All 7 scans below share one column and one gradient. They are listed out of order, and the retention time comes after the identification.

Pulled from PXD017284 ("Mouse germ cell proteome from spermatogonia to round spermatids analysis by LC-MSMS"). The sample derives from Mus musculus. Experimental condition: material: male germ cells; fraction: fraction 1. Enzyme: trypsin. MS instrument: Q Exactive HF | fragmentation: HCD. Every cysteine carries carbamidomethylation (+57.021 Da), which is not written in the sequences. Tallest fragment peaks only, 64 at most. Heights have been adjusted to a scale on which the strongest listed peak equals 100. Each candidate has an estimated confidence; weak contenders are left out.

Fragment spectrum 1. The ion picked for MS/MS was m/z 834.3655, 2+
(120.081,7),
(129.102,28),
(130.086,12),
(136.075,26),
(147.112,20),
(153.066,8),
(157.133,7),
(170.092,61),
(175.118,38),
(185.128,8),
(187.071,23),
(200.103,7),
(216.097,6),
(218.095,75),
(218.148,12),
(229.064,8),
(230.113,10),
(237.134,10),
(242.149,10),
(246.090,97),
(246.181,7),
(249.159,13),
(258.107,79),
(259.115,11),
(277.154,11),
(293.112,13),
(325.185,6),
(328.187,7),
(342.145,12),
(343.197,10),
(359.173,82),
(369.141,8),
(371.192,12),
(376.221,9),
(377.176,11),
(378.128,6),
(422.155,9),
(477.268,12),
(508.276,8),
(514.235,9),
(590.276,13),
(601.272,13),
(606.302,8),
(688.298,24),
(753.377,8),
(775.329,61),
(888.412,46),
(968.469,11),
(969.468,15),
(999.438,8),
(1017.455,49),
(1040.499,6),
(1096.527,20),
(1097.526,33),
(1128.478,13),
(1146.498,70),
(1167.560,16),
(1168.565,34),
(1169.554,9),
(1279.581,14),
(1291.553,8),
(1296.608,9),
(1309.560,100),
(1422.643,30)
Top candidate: NMLYEELSSSHSDR (99%)
Explained peaks:
136.08 imm Y
175.12 y1
218.10 a2
229.06 b2-NH3
246.09 b2
249.16 int(LY-CO)
277.15 int(LY)
293.11 int(YE)
342.15 b3-NH3
359.17 b3
377.18 y3
422.16 int(YEE)
514.24 y4
601.27 y5
688.30 y6
775.33 y7
888.41 y8
999.44 y9-H2O
1017.46 y9
1128.48 y10-H2O
1146.50 y10
1291.55 b11
1309.56 y11
1422.64 y12
Probable second peptide in the scan: ADALQAGASQFETSAAK (2+, m/z 833.40): y1 147.11, b2 187.07, y2 218.15, b3 258.11, b4 371.19, y4 376.22, y5 477.27, y6 606.30, y7 753.38, y9 968.47, y11 1096.53, y12 1167.56
RT: 48.5 min

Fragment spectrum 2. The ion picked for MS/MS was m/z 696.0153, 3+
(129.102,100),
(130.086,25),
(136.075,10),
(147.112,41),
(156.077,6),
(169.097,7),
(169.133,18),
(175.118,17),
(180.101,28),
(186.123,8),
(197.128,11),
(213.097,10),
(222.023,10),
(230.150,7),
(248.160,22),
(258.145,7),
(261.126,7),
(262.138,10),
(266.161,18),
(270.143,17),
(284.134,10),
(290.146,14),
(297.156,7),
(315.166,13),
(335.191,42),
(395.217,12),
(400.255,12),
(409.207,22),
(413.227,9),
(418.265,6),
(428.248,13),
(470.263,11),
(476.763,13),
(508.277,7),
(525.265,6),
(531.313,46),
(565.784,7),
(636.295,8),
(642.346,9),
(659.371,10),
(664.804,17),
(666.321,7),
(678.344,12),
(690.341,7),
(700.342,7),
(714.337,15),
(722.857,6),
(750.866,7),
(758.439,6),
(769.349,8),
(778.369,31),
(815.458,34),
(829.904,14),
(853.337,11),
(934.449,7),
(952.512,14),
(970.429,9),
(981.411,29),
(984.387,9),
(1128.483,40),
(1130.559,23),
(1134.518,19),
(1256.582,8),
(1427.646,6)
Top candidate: KGEISAGSTSSEHGVQPVSTK (99%)
Explained peaks:
129.10 y1-H2O
130.09 y1-NH3
147.11 y1
169.10 b2-NH3
169.13 int(PV-CO)
186.12 b2
197.13 int(PV)
230.15 y2-H2O
248.16 y2
258.15 b5 2+
266.16 y5 2+
297.16 b3-H2O
315.17 b3
335.19 y3
400.26 a4
428.25 b4
476.76 y9 2+
531.31 y5
636.30 b13 2+
642.35 y6-NH3
659.37 y6
664.80 b14 2+
690.34 precursor-NH3 3+
714.34 b15 2+
750.87 y15 2+
758.44 y7
778.37 b16 2+
815.46 y8
829.90 y17 2+
952.51 y9
1134.52 b12
RT: 19.4 min

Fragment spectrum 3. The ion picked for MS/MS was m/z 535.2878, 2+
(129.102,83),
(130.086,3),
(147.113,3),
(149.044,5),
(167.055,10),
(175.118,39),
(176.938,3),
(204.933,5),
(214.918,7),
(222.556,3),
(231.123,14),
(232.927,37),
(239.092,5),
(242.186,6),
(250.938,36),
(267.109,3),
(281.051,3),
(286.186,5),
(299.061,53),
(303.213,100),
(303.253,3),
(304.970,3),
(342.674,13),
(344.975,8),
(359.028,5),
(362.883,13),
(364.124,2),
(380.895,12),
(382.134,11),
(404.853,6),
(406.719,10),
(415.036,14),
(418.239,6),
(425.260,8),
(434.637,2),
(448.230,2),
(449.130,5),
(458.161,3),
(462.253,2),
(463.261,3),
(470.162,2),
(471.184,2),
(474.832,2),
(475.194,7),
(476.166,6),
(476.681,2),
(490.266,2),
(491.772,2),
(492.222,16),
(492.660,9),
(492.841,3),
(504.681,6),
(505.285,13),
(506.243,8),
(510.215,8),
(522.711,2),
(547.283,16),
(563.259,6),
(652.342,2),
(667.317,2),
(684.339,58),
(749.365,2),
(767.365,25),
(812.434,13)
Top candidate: SGLKHEDKR (99%)
Explained peaks:
175.12 y1
242.19 int(LK)
267.11 int(HE)
286.19 y2-NH3
303.21 y2
342.67 y5 2+
364.12 int(HED-H2O)
382.13 int(HED)
406.72 y6 2+
418.24 y3
448.23 b8 2+
463.26 y7 2+
491.77 y8 2+
505.29 b5-H2O
547.28 y4
652.34 b6
667.32 y5-NH3
684.34 y5
767.37 b7
812.43 y6
RT: 10.3 min

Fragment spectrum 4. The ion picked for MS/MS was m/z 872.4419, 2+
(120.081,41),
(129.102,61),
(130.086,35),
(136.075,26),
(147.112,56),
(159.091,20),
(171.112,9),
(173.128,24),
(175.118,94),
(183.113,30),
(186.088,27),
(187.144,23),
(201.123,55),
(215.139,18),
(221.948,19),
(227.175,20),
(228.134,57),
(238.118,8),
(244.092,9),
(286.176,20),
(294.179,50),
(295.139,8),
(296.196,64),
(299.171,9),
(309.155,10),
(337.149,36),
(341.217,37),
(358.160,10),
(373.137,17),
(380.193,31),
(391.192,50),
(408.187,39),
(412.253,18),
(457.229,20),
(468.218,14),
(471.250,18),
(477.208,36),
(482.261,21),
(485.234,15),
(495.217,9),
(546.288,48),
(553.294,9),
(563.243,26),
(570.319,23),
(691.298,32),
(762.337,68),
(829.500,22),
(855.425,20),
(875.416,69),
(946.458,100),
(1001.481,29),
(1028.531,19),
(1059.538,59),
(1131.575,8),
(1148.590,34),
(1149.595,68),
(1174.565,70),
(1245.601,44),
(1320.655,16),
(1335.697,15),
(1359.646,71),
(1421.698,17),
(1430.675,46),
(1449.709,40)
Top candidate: VTIANADLALAQGDTDR (99%)
Explained peaks:
173.13 a2
175.12 y1
183.11 b2-H2O
186.09 int(AN)
187.14 int(TI-CO)
201.12 b2
215.14 int(TI)
286.18 int(TIA)
296.20 b3-H2O
299.17 int(IAN)
391.19 y3
482.26 b5-NH3
553.29 b6-NH3
563.24 y5
570.32 b6
691.30 y6
762.34 y7
875.42 y8
946.46 y9
1059.54 y10
1174.57 y11
1245.60 y12
1335.70 b14-H2O
1359.65 y13
1430.68 y14
RT: 57.0 min

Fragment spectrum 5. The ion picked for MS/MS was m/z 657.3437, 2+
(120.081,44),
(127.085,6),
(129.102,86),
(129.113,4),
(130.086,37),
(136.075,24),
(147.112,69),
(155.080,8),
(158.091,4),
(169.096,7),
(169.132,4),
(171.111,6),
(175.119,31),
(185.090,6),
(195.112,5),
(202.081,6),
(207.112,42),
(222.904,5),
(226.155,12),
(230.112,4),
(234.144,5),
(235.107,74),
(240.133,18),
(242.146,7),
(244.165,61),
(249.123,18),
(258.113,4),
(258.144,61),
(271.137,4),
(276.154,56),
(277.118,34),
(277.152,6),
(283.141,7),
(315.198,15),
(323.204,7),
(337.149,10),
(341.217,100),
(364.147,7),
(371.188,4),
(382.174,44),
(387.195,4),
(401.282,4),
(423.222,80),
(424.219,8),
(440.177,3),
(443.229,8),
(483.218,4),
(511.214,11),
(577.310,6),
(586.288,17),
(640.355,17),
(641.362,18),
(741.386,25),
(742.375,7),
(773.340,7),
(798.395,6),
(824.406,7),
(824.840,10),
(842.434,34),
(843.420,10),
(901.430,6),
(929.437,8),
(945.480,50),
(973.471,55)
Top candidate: RIVEQDTMPPK (99%)
Explained peaks:
129.10 y1-H2O
129.11 a1
130.09 y1-NH3
147.11 y1
226.16 y2-H2O
244.17 y2
341.22 y3
741.39 b6
842.43 b7
945.48 a8
973.47 b8
RT: 20.5 min

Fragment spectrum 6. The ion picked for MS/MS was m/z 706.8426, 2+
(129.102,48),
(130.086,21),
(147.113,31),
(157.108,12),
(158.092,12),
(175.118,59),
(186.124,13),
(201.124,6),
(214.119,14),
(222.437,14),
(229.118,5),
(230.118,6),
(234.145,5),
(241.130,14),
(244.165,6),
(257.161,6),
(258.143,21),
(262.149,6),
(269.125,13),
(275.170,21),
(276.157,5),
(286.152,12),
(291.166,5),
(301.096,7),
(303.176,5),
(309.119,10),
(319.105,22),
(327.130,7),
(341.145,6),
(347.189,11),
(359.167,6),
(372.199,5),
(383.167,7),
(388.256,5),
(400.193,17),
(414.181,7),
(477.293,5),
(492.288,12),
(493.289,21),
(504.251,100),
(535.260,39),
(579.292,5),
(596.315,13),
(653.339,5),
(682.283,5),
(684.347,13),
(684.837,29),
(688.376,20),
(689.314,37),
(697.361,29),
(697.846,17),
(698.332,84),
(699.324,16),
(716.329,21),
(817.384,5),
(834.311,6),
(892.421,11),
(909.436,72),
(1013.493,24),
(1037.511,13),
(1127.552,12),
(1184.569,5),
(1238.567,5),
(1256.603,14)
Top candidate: RENPVTPDQNSR (99%)
Explained peaks:
157.11 y1-H2O
158.09 y1-NH3
175.12 y1
201.12 int(VT)
262.15 y2
269.13 b2-NH3
286.15 b2
341.15 int(ENP)
359.17 y3-NH3
372.20 a3
383.17 b3-NH3
400.19 b3
504.25 y4
579.29 b5-NH3
596.32 b5
697.36 b6
697.85 precursor-H2O 2+
698.33 precursor-NH3 2+
716.33 y6
817.38 y7
892.42 b8-NH3
909.44 b8
1013.49 y9
1037.51 b9
1127.55 y10
1238.57 b11
1256.60 y11
RT: 14.1 min

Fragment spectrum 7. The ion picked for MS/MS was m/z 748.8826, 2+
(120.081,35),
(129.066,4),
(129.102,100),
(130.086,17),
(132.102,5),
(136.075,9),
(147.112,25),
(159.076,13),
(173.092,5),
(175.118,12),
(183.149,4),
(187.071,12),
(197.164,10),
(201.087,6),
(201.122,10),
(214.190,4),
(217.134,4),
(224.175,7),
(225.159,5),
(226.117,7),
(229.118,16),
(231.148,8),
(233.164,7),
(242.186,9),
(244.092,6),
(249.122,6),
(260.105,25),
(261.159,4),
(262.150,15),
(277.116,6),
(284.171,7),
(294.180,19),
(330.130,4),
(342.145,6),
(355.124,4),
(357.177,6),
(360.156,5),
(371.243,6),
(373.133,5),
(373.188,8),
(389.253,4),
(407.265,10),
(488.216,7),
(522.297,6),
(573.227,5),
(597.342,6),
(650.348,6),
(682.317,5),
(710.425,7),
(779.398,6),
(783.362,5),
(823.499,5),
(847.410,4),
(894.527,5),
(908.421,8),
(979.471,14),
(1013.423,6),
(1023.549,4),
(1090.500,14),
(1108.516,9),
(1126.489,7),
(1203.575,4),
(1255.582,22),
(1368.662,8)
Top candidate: KLFEAEEQDLFK (99%)
Explained peaks:
120.08 imm F
129.10 y1-H2O
130.09 y1-NH3
147.11 y1
214.19 a2
224.18 b2-H2O
225.16 b2-NH3
242.19 b2
294.18 y2
330.13 int(EAE)
355.12 int(EQD-H2O)
357.18 int(QDL)
371.24 b3-H2O
373.13 int(EQD)
389.25 b3
407.27 y3
522.30 y4
650.35 y5
779.40 y6
847.41 b7
979.47 y8
1090.50 b9
1108.52 y9
1203.58 b10
1255.58 y10
1368.66 y11
RT: 60.8 min